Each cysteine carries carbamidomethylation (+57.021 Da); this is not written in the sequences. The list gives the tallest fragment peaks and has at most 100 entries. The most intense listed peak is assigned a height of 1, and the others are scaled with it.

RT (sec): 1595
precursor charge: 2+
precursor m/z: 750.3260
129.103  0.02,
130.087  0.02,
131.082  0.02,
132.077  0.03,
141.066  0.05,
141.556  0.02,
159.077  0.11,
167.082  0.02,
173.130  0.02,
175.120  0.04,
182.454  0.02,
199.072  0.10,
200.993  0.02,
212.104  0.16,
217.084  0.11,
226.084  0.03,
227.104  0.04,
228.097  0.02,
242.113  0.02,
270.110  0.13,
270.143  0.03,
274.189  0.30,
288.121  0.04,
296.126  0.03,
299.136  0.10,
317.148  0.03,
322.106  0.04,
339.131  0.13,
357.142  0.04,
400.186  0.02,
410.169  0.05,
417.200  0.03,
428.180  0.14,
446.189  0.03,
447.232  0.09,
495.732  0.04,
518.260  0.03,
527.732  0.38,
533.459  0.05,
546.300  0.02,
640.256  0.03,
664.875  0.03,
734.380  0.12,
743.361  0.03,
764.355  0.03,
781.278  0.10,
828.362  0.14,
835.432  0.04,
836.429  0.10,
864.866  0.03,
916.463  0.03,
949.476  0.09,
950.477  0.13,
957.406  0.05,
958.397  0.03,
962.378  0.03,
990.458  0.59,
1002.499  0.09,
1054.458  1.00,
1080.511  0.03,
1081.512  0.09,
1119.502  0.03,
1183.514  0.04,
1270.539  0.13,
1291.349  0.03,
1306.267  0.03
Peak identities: 175.12 (y1+ +R), 274.19 (y2+ +V), 518.26 (y4+ +ED), 828.36 (y6+ +YM[Oxidation]), 957.41 (y7+ +E), 1054.46 (y8+ +P), 527.73 (y8++), 1270.54 (y10+ +SE), 159.08 (b2+ +AS), 317.15 (b4+ +AS), 446.19 (b5+ +E), 990.46 (y8-CH4SO+), 495.73 (y8-CH4SO++), 1119.50 (y9-CH4SO+), 141.07 (b2-H2O+), 212.10 (b3-H2O+), 299.14 (b4-H2O+), 428.18 (b5-H2O+), 131.08 (a2+), 199.07 (int SE-H2O), 217.08 (int SE), 227.10 (int EP), 270.11 (int ASE-H2O), 288.12 (int ASE), 781.28 (int PEYM[Oxidation]ED)
Shortlist:
1. ASASEPEYM[Oxidation]EDVR, 0.99
PTMs: oxidation on M9
Calculated monoisotopic mass: 1498.6246 Da
Mass error: +8.6 ppm
Protein: Mitofusin-1 (MFN1, Q8IWA4)
Protein positions: 241-253
Organism: Homo sapiens
Observed mass: 1498.637 Da
Order not fixed by the main ion series: A1-S2, Y8-M9, E10-D11

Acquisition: The origin of the sample is Homo sapiens. MS2 fragmentation method: HCD.